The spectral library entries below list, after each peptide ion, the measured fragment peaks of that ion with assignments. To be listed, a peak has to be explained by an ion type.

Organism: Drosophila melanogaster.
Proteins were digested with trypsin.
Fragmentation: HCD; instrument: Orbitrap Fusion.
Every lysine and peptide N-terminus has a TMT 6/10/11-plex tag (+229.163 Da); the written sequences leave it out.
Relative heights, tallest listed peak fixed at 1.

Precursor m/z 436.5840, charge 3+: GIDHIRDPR
[
272.1718 ... 1.00 y2
175.1193 ... 0.47 y1
515.3041 ... 0.46 b3
255.1456 ... 0.13 y2-NH3
652.3641 ... 0.12 b4
522.2797 ... 0.12 internal DHIR
326.6851 ... 0.11 b4²⁺
518.7921 ... 0.10 b7²⁺
461.2784 ... 0.09 b6²⁺
254.1617 ... 0.06 y2-H2O
158.0928 ... 0.06 y1-NH3
452.7649 ... 0.05 b6-NH3²⁺
287.1922 ... 0.05 b1
230.1707 ... 0.05 tag ion
400.2767 ... 0.05 b2
372.2816 ... 0.05 a2
407.2523 ... 0.04 internal HIR
157.1088 ... 0.03 y1-H2O
624.3693 ... 0.03 a4
223.1558 ... 0.03 internal HI-CO
251.1508 ... 0.03 internal HI
272.1383 ... 0.02 internal RD
510.2784 ... 0.02 b7-NH3²⁺
253.0936 ... 0.02 internal DH
634.3534 ... 0.02 b4-H2O
259.1971 ... 0.01 a1
385.2202 ... 0.01 internal IRD
]
Assignment confidence: firm

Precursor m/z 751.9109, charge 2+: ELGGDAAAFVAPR
[
230.1701 ... 1.00 tag ion
802.4568 ... 0.54 y8
914.4782 ... 0.49 b8
359.2125 ... 0.43 b1
701.3663 ... 0.38 b5
1144.6100 ... 0.31 y12
255.1450 ... 0.29 y2-NH3
843.4409 ... 0.26 b7
1061.5455 ... 0.25 b9
1031.5261 ... 0.25 y11
331.2176 ... 0.22 a1
772.4035 ... 0.17 b6
120.0809 ... 0.17 imm(F)
175.1190 ... 0.17 y1
272.1715 ... 0.16 y2
586.3394 ... 0.14 b4
472.2965 ... 0.14 b2
326.1819 ... 0.10 y3-NH3
1160.6149 ... 0.09 b10
343.2086 ... 0.08 y3
444.3018 ... 0.06 a2
1231.6508 ... 0.06 b11
974.5065 ... 0.06 y10
742.9055 ... 0.05 p-H2O²⁺
529.3185 ... 0.05 b3
158.0924 ... 0.05 y1-NH3
1033.5510 ... 0.05 a9
442.2767 ... 0.05 y4
660.3828 ... 0.05 y6
731.4214 ... 0.05 y7
589.3450 ... 0.04 y5
]
Assignment confidence: firm

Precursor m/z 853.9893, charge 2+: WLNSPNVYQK
[
230.1701 ... 1.00 tag ion
416.2494 ... 0.47 b1
667.3980 ... 0.29 y3
643.3768 ... 0.28 b3
376.2756 ... 0.27 y1
977.5623 ... 0.27 y6
529.3337 ... 0.22 b2
730.4090 ... 0.22 b4
504.3344 ... 0.21 y2
388.2545 ... 0.20 a1
941.5048 ... 0.13 b6
702.4139 ... 0.12 a4
1064.5944 ... 0.09 y7
1179.6400 ... 0.08 y8 isotope
1040.5732 ... 0.08 b7
1178.6373 ... 0.08 y8
766.4664 ... 0.08 y4
845.9747 ... 0.08 p-NH3²⁺ isotope
1012.5782 ... 0.07 a7
1292.7245 ... 0.07 y9 isotope
212.1030 ... 0.06 internal PN
1291.7213 ... 0.06 y9
501.3387 ... 0.06 a2
311.1713 ... 0.06 internal PNV
1204.6389 ... 0.05 b8 isotope
615.3818 ... 0.05 a3
845.4760 ... 0.05 p-NH3²⁺
487.3076 ... 0.04 y2-NH3
1203.6364 ... 0.04 b8
880.5098 ... 0.04 y5
712.3983 ... 0.03 b4-H2O
913.5100 ... 0.03 a6
398.2031 ... 0.02 internal SPNV
1161.6124 ... 0.02 y8-NH3
486.3240 ... 0.02 y2-H2O
1331.6957 ... 0.02 b9
136.0758 ... 0.02 imm(Y)
474.2346 ... 0.02 internal PNVY
299.1349 ... 0.02 internal NSP
960.5354 ... 0.02 y6-NH3
863.4831 ... 0.02 y5-NH3
]
Assignment confidence: firm

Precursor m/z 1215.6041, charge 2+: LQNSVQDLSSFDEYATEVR
[
230.1700 ... 1.00 tag ion
867.4203 ... 0.73 y7
343.2539 ... 0.53 b1
1014.5411 ... 0.52 b7
274.1871 ... 0.49 y2
471.3124 ... 0.42 b2
672.3875 ... 0.42 b4
315.2590 ... 0.38 a1
175.1190 ... 0.38 y1
585.3555 ... 0.34 b3
1417.6660 ... 0.33 y12 isotope
1416.6631 ... 0.29 y12
771.4557 ... 0.29 b5
738.3778 ... 0.28 y6
644.3925 ... 0.23 a4
899.5143 ... 0.17 b6
743.4611 ... 0.16 a5
1127.6249 ... 0.14 b8
1303.5787 ... 0.13 y11
557.3607 ... 0.12 a3
257.1606 ... 0.11 y2-NH3
575.3146 ... 0.09 y5
443.3175 ... 0.09 a2
997.5140 ... 0.08 b7-NH3
1207.0958 ... 0.08 p-NH3²⁺
982.4476 ... 0.08 y8
1660.7509 ... 0.08 y14 isotope
1532.6930 ... 0.08 y13 isotope
1531.6896 ... 0.07 y13
654.3768 ... 0.07 b4-H2O
158.0924 ... 0.07 y1-NH3
504.2775 ... 0.07 y4
849.4097 ... 0.07 y7-H2O
244.0926 ... 0.06 internal QD
1564.7882 ... 0.06 b12 isotope
403.2296 ... 0.06 y3
1129.5155 ... 0.05 y9
136.0757 ... 0.05 imm(Y)
1659.7478 ... 0.05 y14
1563.7836 ... 0.05 b12
753.4449 ... 0.05 b5-H2O
245.0766 ... 0.05 internal DE
1642.7308 ... 0.05 y14-NH3
350.1342 ... 0.05 internal SFD
231.0973 ... 0.05 internal TE
437.1662 ... 0.05 internal SSFD
479.1772 ... 0.04 internal SFDE
235.1075 ... 0.04 internal SF
1398.6527 ... 0.04 y12-H2O
871.5199 ... 0.04 a6
263.1022 ... 0.03 internal FD
408.1396 ... 0.03 internal DEY
120.0808 ... 0.03 imm(F)
]
Assignment confidence: firm

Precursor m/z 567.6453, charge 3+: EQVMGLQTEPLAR
[
774.4045 ... 1.00 b5
456.2938 ... 0.96 y4
586.3414 ... 0.92 b3
487.2725 ... 0.83 b2
686.3857 ... 0.52 y6
717.3830 ... 0.35 b4
558.3467 ... 0.26 a3
814.4452 ... 0.23 y7
175.1194 ... 0.21 y1
585.3378 ... 0.19 y5
439.2675 ... 0.19 y4-NH3
359.2136 ... 0.18 b1
887.4897 ... 0.14 b6
797.4175 ... 0.13 y7-NH3
143.1183 ... 0.11 internal GL-CO
246.1566 ... 0.09 y2
796.4343 ... 0.09 y7-H2O
228.6506 ... 0.09 y4²⁺
984.5513 ... 0.09 y9
859.4946 ... 0.09 a6
459.2773 ... 0.09 a2
183.1497 ... 0.08 internal PL-CO
398.7201 ... 0.08 y7-H2O²⁺
211.1447 ... 0.07 internal PL
212.1035 ... 0.07 internal QT-H2O
229.1301 ... 0.07 y2-NH3
359.2402 ... 0.06 y3
230.1706 ... 0.06 tag ion
282.1818 ... 0.06 internal PLA
689.3879 ... 0.05 a4
171.1133 ... 0.04 internal GL
213.0875 ... 0.04 internal TE-H2O
231.0980 ... 0.03 internal TE
203.1031 ... 0.03 internal TE-CO
746.4101 ... 0.03 a5
331.2186 ... 0.03 a1
158.0928 ... 0.03 y1-NH3
242.1505 ... 0.03 internal LQ
342.2142 ... 0.03 y3-NH3
967.5259 ... 0.03 y9-NH3
189.0697 ... 0.03 internal MG
966.5411 ... 0.02 y9-H2O
230.1140 ... 0.02 internal QT
1015.5488 ... 0.02 b7
438.2836 ... 0.02 y4-H2O
668.3752 ... 0.02 y6-H2O
]
Assignment confidence: firm